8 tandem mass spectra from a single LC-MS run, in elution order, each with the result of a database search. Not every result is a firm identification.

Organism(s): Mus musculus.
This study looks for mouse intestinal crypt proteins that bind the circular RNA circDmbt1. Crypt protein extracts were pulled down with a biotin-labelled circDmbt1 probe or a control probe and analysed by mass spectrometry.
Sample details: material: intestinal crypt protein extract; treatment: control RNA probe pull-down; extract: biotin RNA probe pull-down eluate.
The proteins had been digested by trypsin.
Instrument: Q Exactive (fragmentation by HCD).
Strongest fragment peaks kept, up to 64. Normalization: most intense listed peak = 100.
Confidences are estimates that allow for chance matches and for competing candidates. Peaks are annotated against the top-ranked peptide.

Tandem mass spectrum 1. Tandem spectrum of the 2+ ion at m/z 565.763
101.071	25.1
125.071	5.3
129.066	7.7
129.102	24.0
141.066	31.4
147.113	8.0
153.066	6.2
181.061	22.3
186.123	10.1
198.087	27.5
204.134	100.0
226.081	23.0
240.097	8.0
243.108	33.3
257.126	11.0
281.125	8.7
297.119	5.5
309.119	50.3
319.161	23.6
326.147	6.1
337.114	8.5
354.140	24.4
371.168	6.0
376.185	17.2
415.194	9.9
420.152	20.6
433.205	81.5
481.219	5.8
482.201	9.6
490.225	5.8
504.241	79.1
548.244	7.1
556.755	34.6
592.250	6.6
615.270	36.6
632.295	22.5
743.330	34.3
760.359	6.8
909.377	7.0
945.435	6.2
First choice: none found
Measured neutral mass: 1129.511 Da

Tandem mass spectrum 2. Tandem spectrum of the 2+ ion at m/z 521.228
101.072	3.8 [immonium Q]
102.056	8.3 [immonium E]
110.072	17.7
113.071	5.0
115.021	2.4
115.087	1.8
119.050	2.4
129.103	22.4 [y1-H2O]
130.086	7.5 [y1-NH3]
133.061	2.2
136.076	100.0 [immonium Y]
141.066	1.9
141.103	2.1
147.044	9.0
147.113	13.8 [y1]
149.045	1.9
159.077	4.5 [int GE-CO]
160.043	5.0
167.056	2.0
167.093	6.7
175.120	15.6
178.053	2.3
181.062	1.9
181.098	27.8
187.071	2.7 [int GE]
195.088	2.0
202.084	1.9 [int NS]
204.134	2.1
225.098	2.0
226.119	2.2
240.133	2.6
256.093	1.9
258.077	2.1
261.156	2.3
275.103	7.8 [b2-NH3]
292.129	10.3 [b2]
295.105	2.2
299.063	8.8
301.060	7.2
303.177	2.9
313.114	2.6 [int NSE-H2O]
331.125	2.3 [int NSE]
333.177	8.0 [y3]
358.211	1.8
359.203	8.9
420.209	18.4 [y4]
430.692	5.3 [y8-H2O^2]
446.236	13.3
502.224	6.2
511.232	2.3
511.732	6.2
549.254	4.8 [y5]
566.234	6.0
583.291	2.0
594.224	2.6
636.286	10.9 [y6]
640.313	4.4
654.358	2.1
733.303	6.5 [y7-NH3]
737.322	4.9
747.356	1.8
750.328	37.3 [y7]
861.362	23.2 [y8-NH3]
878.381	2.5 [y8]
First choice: YQNSESGEK - 0.99
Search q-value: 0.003
From protein: Y-box-binding protein 1 (Ybx1, P62960)
Position in protein: 160-168
Organism: Mus musculus
Measured neutral mass: 1040.441 Da
Specificity: one end was not made by the enzyme
Residues whose order the peaks leave open: G7-E8

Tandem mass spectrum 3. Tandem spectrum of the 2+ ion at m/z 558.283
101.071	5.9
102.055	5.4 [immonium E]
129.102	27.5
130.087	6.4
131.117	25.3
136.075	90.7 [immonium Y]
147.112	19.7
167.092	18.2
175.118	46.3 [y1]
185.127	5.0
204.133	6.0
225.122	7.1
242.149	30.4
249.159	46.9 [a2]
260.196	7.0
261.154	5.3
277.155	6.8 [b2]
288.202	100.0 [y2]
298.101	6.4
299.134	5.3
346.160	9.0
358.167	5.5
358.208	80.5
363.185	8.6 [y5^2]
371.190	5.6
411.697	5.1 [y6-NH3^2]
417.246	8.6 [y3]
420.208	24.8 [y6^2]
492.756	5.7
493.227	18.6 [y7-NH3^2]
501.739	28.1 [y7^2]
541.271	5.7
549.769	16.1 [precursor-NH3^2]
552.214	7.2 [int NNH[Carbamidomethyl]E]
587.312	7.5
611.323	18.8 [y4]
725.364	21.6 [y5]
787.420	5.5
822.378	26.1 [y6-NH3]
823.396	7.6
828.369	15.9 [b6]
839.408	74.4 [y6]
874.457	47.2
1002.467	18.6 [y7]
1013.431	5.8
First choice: LYNNH[Carbamidomethyl]EIR - 0.75
Measured neutral mass: 1114.551 Da

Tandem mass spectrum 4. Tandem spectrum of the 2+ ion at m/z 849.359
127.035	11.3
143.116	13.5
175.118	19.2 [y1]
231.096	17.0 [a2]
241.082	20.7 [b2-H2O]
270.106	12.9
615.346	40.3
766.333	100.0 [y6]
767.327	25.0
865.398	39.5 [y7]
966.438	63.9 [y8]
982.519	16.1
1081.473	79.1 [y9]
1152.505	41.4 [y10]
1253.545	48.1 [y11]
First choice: EEGETADTVGC[Propionamide]C[Carbamidomethyl]SLR - 0.70
Measured neutral mass: 1696.703 Da

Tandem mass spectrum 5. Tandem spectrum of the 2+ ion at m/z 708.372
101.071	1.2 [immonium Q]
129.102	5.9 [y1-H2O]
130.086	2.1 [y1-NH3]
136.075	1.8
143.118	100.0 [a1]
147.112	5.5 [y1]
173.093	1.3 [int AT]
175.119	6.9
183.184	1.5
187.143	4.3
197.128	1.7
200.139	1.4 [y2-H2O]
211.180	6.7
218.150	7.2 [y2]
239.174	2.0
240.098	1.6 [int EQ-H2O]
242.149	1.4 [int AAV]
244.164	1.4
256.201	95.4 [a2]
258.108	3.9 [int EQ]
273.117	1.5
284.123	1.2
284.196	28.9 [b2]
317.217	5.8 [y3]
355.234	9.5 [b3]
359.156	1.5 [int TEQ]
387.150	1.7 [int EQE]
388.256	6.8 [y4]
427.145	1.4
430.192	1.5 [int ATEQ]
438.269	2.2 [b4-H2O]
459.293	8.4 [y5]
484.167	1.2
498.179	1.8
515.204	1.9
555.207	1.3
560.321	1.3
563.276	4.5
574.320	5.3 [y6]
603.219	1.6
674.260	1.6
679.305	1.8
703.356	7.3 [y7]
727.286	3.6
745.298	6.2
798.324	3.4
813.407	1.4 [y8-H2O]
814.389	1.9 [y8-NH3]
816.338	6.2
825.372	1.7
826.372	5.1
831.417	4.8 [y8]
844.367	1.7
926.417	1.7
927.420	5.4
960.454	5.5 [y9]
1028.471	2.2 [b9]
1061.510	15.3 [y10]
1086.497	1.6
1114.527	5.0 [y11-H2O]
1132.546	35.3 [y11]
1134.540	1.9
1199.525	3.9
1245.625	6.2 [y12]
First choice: [Carbamidomethyl]-LLATEQEDAAVAK - 0.75
Measured neutral mass: 1414.729 Da

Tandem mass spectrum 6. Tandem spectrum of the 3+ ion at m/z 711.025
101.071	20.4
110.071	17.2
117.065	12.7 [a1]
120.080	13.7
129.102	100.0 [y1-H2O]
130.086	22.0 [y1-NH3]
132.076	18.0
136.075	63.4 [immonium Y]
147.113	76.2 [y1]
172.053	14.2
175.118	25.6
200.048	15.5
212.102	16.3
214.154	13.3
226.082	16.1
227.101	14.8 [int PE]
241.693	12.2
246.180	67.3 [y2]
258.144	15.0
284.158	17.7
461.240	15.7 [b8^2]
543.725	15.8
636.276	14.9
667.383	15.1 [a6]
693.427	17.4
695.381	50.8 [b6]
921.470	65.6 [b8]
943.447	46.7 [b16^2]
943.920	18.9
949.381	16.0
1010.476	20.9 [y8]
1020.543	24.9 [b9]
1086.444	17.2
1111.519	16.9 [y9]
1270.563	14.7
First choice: [Carbamidomethyl]-SPSRPLPEVTDEYKNDVK - 0.35
Measured neutral mass: 2130.053 Da

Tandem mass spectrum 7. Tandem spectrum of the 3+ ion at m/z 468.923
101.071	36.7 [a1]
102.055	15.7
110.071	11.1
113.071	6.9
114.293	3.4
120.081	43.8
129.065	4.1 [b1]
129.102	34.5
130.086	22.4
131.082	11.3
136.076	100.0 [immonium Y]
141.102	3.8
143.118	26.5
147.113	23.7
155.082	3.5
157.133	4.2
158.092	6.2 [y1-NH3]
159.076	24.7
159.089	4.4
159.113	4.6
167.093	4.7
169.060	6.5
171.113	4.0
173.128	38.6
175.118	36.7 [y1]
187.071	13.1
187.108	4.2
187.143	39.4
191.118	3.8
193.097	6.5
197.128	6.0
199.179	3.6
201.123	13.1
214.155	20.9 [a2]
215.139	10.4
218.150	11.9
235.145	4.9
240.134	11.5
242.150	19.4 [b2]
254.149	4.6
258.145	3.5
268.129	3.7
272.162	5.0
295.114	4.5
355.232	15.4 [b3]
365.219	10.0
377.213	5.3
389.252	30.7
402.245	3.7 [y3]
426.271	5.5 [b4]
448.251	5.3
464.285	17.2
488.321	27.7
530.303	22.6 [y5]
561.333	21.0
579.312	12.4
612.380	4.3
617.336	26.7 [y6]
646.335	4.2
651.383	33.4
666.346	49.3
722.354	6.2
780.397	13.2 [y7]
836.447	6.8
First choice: [Carbamidomethyl]-ALIAAQYSGAQVR - 0.85
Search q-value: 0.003
From protein: Elongation factor 1-gamma (Eef1g, Q9D8N0)
Position in protein: 18-30
Organism: Mus musculus
Measured neutral mass: 1403.747 Da
Residues whose order the peaks leave open: A5-Q6, G9-A10, Q11-V12

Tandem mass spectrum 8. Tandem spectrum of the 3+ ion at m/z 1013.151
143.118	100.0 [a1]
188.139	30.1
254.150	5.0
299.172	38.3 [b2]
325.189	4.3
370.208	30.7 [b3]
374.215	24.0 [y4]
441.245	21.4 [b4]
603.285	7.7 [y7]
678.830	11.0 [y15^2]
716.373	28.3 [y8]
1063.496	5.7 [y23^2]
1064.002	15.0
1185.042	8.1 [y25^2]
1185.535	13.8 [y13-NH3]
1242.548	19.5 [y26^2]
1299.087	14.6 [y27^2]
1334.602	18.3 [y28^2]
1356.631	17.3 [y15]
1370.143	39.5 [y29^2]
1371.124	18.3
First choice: [Carbamidomethyl]-LQAALDNEAGGRPAMEPGNGSLDLGGDAAGR - 0.35
Measured neutral mass: 3036.431 Da